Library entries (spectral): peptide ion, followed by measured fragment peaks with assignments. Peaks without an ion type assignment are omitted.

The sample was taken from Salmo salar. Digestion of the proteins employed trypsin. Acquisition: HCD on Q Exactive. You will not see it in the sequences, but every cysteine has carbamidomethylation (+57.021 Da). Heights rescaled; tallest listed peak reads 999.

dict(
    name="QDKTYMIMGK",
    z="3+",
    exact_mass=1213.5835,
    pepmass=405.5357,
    moz=np.array([101.071, 104.053, 129.102, 130.086, 136.076, 147.113, 186.123, 187.107, 204.134, 217.137, 224.633, 226.082, 227.066, 228.116, 237.122, 245.132, 265.118, 295.112, 335.175, 355.161, 399.531, 448.259, 456.209, 579.303, 619.270, 742.368, 749.324, 750.312]),
    relInt=np.array([67, 511, 830, 317, 762, 585, 244, 102, 999, 256, 43, 57, 33, 52, 38, 87, 45, 33, 785, 74, 42, 393, 135, 116, 120, 30, 36, 45]),
    label=["a1", "immonium M", "y1-H2O", "y1-NH3", "immonium Y", "y1", "y2-H2O", "y2-NH3", "y2", "int MI-CO", "y4 2+", "b2-H2O", "b2-NH3", "b4-H2O 2+", "b4 2+", "int MI", "int TY", "int YM", "y3", "b3-NH3", "precursor-H2O 3+", "y4", "b4-NH3", "y5", "b5-NH3", "y6", "b6-H2O", "b6-NH3"]
)
How sure: very high